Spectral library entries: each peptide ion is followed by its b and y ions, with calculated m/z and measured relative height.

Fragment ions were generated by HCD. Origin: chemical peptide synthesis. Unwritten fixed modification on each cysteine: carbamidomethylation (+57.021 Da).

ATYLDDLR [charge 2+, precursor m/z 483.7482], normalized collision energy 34
	631.341[1000] = y5
	794.404[860] = y6
	518.257[840] = y4
	288.203[540] = y2
	403.230[310] = y3
	173.092[200] = b2
	175.119[180] = y1
	895.452[60] = y7
	336.155[20] = b3
	397.706[10] = y6^2

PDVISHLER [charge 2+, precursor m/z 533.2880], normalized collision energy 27
	641.337[1000] = y5
	754.421[790] = y6
	213.087[750] = b2
	312.155[700] = b3
	853.489[470] = y7
	968.516[350] = y8
	427.248[340] = y7^2
	554.305[270] = y4
	484.762[220] = y8^2
	175.119[170] = y1
	425.239[140] = b4
	417.246[100] = y3
	762.414[80] = b7
	377.714[70] = y6^2
	891.457[70] = b8
	304.162[60] = y2
	321.172[60] = y5^2
	512.271[30] = b5
	649.330[30] = b6

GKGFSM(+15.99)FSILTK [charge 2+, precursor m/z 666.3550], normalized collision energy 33
	186.124[1000] = b2
	248.160[980] = y2
	147.113[640] = y1
	1146.586[630] = y10
	361.245[500] = y3
	942.496[390] = y8
	708.429[270] = y6
	971.466[270] = b9
	561.361[230] = y5
	243.145[160] = b3
	390.214[160] = b4
	1084.550[160] = b10
	474.329[150] = y4
	637.844[150] = y11^2
	855.464[150] = y7
	858.381[130] = b8
	1089.565[120] = y9
	771.349[80] = b7
	477.246[70] = b5
	429.694[50] = b8^2
	624.281[50] = b6
	1185.597[50] = b11
	593.302[40] = b11^2
	471.752[30] = y8^2
	428.236[10] = y7^2